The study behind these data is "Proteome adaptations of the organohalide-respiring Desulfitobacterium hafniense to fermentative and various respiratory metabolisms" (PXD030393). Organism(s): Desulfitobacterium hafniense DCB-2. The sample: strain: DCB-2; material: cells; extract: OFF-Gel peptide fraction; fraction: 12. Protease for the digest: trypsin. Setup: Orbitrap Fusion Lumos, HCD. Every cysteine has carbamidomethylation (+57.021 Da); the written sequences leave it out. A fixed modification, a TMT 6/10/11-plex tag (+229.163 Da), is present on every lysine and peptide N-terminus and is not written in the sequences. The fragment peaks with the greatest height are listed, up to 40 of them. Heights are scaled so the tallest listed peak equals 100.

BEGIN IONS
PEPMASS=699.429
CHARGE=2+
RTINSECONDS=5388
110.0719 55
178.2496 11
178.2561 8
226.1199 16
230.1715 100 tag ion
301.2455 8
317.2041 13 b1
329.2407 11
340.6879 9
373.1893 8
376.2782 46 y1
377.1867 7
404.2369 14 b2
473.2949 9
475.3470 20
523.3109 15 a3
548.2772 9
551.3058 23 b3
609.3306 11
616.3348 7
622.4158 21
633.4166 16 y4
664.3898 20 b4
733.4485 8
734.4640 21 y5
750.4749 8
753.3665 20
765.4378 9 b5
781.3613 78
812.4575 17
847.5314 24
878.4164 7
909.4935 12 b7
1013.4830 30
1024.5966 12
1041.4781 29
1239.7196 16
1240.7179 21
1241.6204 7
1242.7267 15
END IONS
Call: SSFLTGSLK 0.99
Modified residues: only the fixed ones | Intensity explained: 36% | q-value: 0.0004 | From protein: RND related barrel-sandwich hybrid domain-containing protein (Dhaf_4048, B8FT42) | Protein positions: 36-44 | Species: Desulfitobacterium hafniense